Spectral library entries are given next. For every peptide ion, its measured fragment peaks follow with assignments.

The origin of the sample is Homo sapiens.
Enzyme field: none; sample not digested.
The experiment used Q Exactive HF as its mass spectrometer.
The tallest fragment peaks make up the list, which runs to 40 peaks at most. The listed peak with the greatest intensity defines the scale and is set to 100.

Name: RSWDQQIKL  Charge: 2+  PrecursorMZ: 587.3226
83.716 23
84.045 15 Imm-Q-NH3
84.081 44 Imm-K-NH3
86.097 58 Imm-L/I
101.072 10 Imm-Q
120.081 6
129.103 100
130.808 19
130.818 9
136.076 4
147.114 4
166.087 6
185.165 6
209.379 7
213.160 14
226.119 13
242.186 4 y2-H2O
243.170 5 y2-NH3
244.129 32
260.197 25 y2
270.182 4
329.219 6
339.203 19
340.187 5
343.198 7
357.213 41
369.251 6
428.286 8
430.220 5 b3
456.282 39
523.228 7
545.248 22 b4
673.307 17 b5
739.639 4
767.325 4
773.368 8 a6
801.363 48 b6
886.455 35 a7
914.449 31 b7
1195.132 4
Estimated confidence: secure

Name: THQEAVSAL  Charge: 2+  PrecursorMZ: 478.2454
70.030 7
70.066 38
72.082 100 Imm-V
74.061 5 a1
83.710 13
83.721 20
84.045 5 Imm-E-H2O
84.081 45
86.097 72 Imm-L/I
88.076 6
106.050 6
110.072 16 Imm-H
113.071 6
120.081 17
129.103 65
130.794 10
130.802 13
130.808 8
130.814 5
130.820 8
131.082 15 internal SA-CO
132.102 62 y1
136.076 19
143.118 9
157.134 7
159.077 19 internal SA
169.098 6
203.139 20 y2
209.997 7
239.114 18 b2
367.172 7 b3
495.834 81
496.214 13 b4
523.210 9
567.253 26 b5
636.271 7
666.320 7 b6
680.346 6
735.340 13 b7-H2O
954.637 52
Estimated confidence: secure

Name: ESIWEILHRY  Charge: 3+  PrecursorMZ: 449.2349
97.066 5
113.060 4
123.081 5
130.786 9
130.800 5
141.103 4
159.092 37 Imm-W
171.077 9
173.129 7
189.088 4 a2
199.072 7 b2-H2O
203.104 5
215.139 5
216.103 5
251.103 4
259.124 5
263.155 4
288.135 6 internal WE-CO
297.040 5
299.103 5
300.172 3 internal IW
316.130 21 internal WE
338.183 7 y2
339.114 6
361.026 18
363.024 26
429.214 8 internal IWE
475.242 33 y3
498.237 5 b4-H2O
500.759 4
531.294 4
588.327 48 y4
701.411 63 y5
812.440 35 y6-H2O
830.455 49 y6
836.443 13
980.502 4
999.507 100 y7-NH3
1016.532 89 y7
1129.619 12 y8
Estimated confidence: secure

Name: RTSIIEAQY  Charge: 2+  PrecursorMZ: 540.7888
83.709 14
83.718 14
84.045 20 Imm-E-H2O
84.082 29
86.097 62 Imm-L/I
101.071 22 Imm-Q
102.056 21 Imm-E
110.072 21
120.081 7
129.103 34
130.790 8
130.799 8
130.806 15
130.813 11
132.102 7
136.076 29 Imm-Y
165.055 17
182.081 31 y1
183.077 6
200.104 19 internal AQ
209.170 13
221.104 10
247.109 7
249.099 16
267.109 14
292.130 15 y2-H2O
293.113 21 y2-NH3
458.273 18 b4
523.219 10
523.324 5
543.362 13 a5
571.356 41 b5
672.408 9 a6
700.400 100 b6
727.522 8
743.442 14 a7
771.441 24 b7
814.551 21
871.505 11 a8
899.495 32 b8
Estimated confidence: secure

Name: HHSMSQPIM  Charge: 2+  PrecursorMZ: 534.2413
74.061 8
83.707 6
83.712 9
83.719 8
84.045 20 Imm-Q-NH3
84.081 92
86.097 40 Imm-L/I
87.056 7
88.040 6
89.060 5
101.071 9 Imm-Q
102.055 8
104.053 6 Imm-M
115.087 7
120.081 15
129.102 100
130.791 5
130.801 17
130.815 9
136.076 14
143.118 6
150.058 10 y1
173.081 11
183.149 60
211.144 16
219.135 30
225.098 6
226.155 5
263.141 5 y2
275.125 24 b2
360.195 11 y3
516.257 7
516.293 14
552.783 17
562.218 6 b5-H2O
570.792 12
580.229 5 b5
680.288 7 a6
690.277 27 b6-H2O
708.288 80 b6
Estimated confidence: secure

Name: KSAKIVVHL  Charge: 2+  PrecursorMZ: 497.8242
70.066 26
72.081 19 Imm-V
74.061 7
84.045 7
84.081 100 Imm-K-NH3
86.097 55 Imm-L/I
101.108 6 a1
108.069 6
110.072 32 Imm-H
120.081 7
129.103 83
130.804 8
132.102 6 y1
136.076 7
150.059 7
199.217 6
217.946 99
244.213 7
247.968 29
251.150 7 y2-H2O
269.161 38 y2
368.229 8 y3
398.929 8
462.892 9
480.282 28
480.902 31
501.204 7
580.382 10 y5
598.394 6
669.288 14
708.474 6 y6
726.485 10 b7
735.453 11
740.360 7
768.355 11
835.553 10 a8
863.545 23 b8
866.543 13 y8
881.556 14
994.644 47 p
Estimated confidence: probable
Lower-ranked matches: KSILGKVHL, outside chance